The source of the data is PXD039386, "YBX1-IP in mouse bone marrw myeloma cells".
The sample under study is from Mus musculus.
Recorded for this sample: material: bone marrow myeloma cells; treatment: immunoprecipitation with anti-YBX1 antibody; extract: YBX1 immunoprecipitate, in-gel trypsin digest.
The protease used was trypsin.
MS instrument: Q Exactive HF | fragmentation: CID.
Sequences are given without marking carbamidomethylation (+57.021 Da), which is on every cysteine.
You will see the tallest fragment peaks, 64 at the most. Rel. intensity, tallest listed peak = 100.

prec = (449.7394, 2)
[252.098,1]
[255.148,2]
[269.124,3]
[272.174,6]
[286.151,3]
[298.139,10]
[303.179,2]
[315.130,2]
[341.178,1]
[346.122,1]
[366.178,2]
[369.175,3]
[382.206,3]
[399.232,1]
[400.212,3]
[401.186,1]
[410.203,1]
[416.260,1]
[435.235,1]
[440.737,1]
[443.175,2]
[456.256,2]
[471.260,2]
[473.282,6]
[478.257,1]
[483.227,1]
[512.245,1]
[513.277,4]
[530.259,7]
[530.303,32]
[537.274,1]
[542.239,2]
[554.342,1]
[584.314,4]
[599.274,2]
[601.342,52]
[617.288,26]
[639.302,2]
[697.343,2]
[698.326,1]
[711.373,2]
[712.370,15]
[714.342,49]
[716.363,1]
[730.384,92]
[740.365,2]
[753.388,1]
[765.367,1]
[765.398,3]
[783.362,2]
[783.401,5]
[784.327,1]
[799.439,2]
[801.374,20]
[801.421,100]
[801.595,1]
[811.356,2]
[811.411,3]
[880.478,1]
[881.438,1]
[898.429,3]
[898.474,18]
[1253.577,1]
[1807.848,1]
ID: PAEAGGIQR
How sure: 0.99
Modifications: none; Theoretical neutral mass: 897.4668 Da; Mass error: -2.9 ppm; Matched intensity: 67%; Peptide ends: one end was not made by the enzyme
Fragment annotation: {"y2+": 303.18, "y3+": 416.26, "y4+": 473.28, "y5+": 530.30, "y6+": 601.34, "y7+": 730.38, "y8+": 801.42, "b3+": 298.14, "b4+": 369.18, "y2-NH3+": 286.15, "y3-NH3+": 399.23, "y4-NH3+": 456.26, "y5-NH3+": 513.28, "y6-NH3+": 584.31, "y7-H2O+": 712.37, "y8-H2O+": 783.40, "p-H2O++": 440.74, "p+": 898.47, "int EAGG": 315.13}